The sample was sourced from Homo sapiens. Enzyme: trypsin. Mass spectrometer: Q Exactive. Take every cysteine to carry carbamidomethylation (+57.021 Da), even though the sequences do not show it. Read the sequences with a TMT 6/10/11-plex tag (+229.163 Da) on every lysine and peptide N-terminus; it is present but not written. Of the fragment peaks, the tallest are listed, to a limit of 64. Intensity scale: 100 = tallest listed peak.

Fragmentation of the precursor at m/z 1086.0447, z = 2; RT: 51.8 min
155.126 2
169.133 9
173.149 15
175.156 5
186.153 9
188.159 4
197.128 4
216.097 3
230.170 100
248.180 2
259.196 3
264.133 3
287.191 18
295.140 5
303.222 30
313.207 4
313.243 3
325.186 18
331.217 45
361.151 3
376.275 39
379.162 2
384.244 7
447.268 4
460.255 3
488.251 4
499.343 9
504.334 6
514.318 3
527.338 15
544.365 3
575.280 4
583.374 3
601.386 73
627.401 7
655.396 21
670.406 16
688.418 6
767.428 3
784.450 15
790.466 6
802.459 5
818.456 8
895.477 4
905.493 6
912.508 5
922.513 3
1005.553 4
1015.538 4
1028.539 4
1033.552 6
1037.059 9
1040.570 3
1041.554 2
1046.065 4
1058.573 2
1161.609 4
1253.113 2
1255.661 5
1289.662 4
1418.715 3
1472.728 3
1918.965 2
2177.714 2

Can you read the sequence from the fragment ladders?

The precursor appears at m/z 1086.0447 with charge 2+; its neutral mass is 2170.075 Da.

From the C-terminus, the y series, with water plus one proton (19.018) as its origin:
y1 376.275: +357.257 = K(+229.16)
y2 504.334: +128.059 = Q
y3 601.386: +97.052 = P
From the last y ion to the whole peptide (MH+): 1569.70 = an open gap

With a proton (1.007) as the starting point, the b ladder from the N-terminus reads:
b1 331.217: +330.210 = T with the terminal +229.16
b3 527.338: +196.121 = possibly P + V (order not shown)
b4 655.396: +128.058 = Q
b5 818.456: +163.060 = Y
b6 905.493: +87.037 = S
b7 1033.552: +128.059 = Q
b8 1161.609: +128.057 = Q
b9 1289.662: +128.053 = Q

Across the two ladders, b 1289.662 to the complement of y 601.386: 281.04 = an open gap

Sequence with mass gaps: T<196.121>QYSQQQ<281.04>PQK.

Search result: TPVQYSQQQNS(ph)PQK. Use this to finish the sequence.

- PV: calculated 196.121, observed 196.121
- NS(ph): calculated 281.041, observed 281.04
Total: 2170.083 Da calculated, 2170.075 Da from the precursor.

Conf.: 99%
Annotation:
y1 376.275
y2 504.334
y3 601.386
b1 331.217
b3 527.338
b4 655.396
b5 818.456
b6 905.493
b7 1033.552
b8 1161.609
b9 1289.662
y3-H2O 583.374
y4-H3PO4 670.406
y5-H3PO4 784.450
y6-H3PO4 912.508
y7-H3PO4 1040.570
y9-H3PO4 1255.661
y10-H3PO4 1418.715
b7-H2O 1015.538
b11-H3PO4 1472.728
a1 303.222
a3 499.343
a4 627.401
a5 790.466
a7 1005.553
precursor-H3PO4²⁺ 1037.059
int. PV-CO 169.133
int. PV 197.128
int. SQ 216.097
int. PVQ 325.186
int. QYS-H2O 361.151
int. QYS 379.162
int. PVQY 488.251
int. PVQYS 575.280
whole tag 230.170